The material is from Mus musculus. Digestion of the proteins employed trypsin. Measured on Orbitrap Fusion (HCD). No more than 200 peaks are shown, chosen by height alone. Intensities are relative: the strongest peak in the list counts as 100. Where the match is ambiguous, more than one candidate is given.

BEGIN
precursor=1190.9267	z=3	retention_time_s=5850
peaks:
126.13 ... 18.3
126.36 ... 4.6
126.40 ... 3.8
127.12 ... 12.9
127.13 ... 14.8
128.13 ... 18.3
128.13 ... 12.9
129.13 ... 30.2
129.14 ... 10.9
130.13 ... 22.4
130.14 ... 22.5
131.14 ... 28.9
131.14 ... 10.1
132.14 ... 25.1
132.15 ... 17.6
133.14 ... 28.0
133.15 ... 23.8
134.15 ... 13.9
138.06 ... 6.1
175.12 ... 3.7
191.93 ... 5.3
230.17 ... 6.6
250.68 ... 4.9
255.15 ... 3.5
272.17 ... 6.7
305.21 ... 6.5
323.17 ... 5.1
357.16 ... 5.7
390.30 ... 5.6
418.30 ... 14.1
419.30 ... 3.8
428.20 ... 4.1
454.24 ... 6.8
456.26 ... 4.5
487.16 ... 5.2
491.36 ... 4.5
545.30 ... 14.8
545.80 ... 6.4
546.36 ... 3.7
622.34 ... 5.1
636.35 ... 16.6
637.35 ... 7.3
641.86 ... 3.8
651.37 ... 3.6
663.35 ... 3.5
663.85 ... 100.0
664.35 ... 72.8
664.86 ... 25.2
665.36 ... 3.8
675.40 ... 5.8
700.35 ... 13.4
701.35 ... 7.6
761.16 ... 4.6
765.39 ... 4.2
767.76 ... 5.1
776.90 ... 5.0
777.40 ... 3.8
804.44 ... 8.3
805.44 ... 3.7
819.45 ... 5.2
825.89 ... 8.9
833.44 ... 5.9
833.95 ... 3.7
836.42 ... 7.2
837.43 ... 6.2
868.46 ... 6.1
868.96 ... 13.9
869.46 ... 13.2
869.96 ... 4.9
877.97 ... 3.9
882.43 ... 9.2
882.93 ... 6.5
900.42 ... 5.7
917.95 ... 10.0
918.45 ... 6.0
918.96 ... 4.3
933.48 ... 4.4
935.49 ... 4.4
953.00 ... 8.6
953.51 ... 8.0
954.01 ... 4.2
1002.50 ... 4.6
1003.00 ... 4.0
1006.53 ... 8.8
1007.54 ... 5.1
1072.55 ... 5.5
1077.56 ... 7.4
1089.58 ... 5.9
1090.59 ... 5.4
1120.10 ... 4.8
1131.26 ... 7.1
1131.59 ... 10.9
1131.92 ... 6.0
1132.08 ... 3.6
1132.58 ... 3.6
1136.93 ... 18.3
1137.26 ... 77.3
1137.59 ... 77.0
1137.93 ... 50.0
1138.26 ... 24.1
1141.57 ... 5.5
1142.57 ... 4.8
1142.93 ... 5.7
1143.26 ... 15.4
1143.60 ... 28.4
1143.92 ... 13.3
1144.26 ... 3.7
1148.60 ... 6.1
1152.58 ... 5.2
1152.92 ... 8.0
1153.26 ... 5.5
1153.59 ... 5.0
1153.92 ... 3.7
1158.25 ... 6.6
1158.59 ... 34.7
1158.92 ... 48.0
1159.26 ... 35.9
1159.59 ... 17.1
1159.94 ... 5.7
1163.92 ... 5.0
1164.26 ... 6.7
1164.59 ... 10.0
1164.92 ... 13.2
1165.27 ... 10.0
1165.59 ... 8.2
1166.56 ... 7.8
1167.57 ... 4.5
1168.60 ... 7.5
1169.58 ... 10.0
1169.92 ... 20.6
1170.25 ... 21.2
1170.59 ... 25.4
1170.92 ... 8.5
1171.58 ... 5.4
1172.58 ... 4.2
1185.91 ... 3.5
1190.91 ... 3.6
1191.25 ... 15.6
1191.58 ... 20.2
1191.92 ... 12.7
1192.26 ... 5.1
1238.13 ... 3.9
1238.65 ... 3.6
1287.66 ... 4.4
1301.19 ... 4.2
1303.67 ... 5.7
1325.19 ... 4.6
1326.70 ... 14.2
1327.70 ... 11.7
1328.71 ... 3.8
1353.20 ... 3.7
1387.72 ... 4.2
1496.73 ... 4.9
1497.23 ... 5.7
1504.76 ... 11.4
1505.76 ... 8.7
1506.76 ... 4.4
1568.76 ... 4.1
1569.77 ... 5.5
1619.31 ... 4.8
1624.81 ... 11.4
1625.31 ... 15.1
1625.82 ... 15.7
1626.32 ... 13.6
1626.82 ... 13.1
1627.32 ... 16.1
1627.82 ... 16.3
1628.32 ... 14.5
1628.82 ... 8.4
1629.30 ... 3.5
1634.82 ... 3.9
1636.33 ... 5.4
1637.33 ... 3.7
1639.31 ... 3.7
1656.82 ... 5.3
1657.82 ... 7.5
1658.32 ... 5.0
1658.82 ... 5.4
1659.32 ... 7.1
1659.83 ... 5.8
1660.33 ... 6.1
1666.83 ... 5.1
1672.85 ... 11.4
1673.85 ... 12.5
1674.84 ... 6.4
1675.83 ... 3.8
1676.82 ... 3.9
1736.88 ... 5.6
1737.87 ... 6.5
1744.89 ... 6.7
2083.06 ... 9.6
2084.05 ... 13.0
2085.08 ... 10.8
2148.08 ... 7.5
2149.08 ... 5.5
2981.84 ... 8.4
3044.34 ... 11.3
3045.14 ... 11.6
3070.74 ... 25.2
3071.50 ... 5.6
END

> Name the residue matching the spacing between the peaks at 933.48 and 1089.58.
The distance between the peaks is 156.10, which fits the residue mass of arginine (R), 156.10.

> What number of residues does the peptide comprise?
Length: 31 residues.

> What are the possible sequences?
(tmtpro)-LGAEEERPGT(ph)PELAPAPMQAAAVAEPM(ox)PSPR
Assignment confidence: probable, 90%
Could also be: n/a

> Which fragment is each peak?
175.12 → y_1
272.17 → y_2
456.26 → y_4
700.35 → y_6
900.42 → y_8
1141.57 → y_11
1568.76 → y_15
418.30 → b_1
546.36 → b_3
675.40 → b_4
804.44 → b_5
933.48 → b_6
1089.58 → b_7
545.30 → b_7^2
622.34 → b_9^2
825.89 → b_12^2
882.43 → b_13^2
917.95 → b_14^2
255.15 → y_2-NH3
636.35 → y_6-CH4SO
765.39 → y_7-CH4SO
836.42 → y_8-CH4SO
935.49 → y_9-CH4SO
1006.53 → y_10-CH4SO
1077.56 → y_11-CH4SO
1148.60 → y_12-CH4SO
1504.76 → y_15-CH4SO
1672.85 → y_17-CH4SO
2083.06 → y_21-CH4SO
1072.55 → b_7-NH3
1326.70 → b_10-H3PO4
663.85 → b_10-H3PO4^2
776.90 → b_12-H3PO4^2
833.44 → b_13-H3PO4^2
868.96 → b_14-H3PO4^2
953.00 → b_16-H3PO4^2
390.30 → a_1
1158.25 → precursor-H3PO4^3
1169.58 → precursor-CH4SO^3
357.16 → internal-PMQ
428.20 → internal-APMQ
305.21 → whole tag
126.13 → reporter
127.12 → reporter
127.13 → reporter
128.13 → reporter
128.13 → reporter
129.13 → reporter
129.14 → reporter
130.13 → reporter
130.14 → reporter
131.14 → reporter
131.14 → reporter
132.14 → reporter
132.15 → reporter
133.14 → reporter
133.15 → reporter
134.15 → reporter
419.30 → b_1 isotope
545.80 → b_7^2 isotope
637.35 → y_6-CH4SO isotope
664.35 → b_10-H3PO4^2 isotope
664.86 → b_10-H3PO4^2 2nd isotope
665.36 → b_10-H3PO4^2 3rd isotope
701.35 → y_6 isotope
777.40 → b_12-H3PO4^2 isotope
805.44 → b_5 isotope
833.95 → b_13-H3PO4^2 isotope
837.43 → y_8-CH4SO isotope
869.46 → b_14-H3PO4^2 isotope
869.96 → b_14-H3PO4^2 2nd isotope
882.93 → b_13^2 isotope
918.45 → b_14^2 isotope
918.96 → b_14^2 2nd isotope
953.51 → b_16-H3PO4^2 isotope
954.01 → b_16-H3PO4^2 2nd isotope
1007.54 → y_10-CH4SO isotope
1090.59 → b_7 isotope
1142.57 → y_11 isotope
1169.92 → precursor-CH4SO^3 isotope
1170.25 → precursor-CH4SO^3 2nd isotope
1170.59 → precursor-CH4SO^3 3rd isotope
1327.70 → b_10-H3PO4 isotope
1328.71 → b_10-H3PO4 2nd isotope
1505.76 → y_15-CH4SO isotope
1506.76 → y_15-CH4SO 2nd isotope
1569.77 → y_15 isotope
1673.85 → y_17-CH4SO isotope

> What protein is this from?
SH3 and multiple ankyrin repeat domains protein 3 (Shank3, Q4ACU6), residues 1225 to 1255.

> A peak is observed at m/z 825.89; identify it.
That peak, m/z 825.89, is b_12^2: the first 12 residues (LGAEEERPGTPE), charge 2+.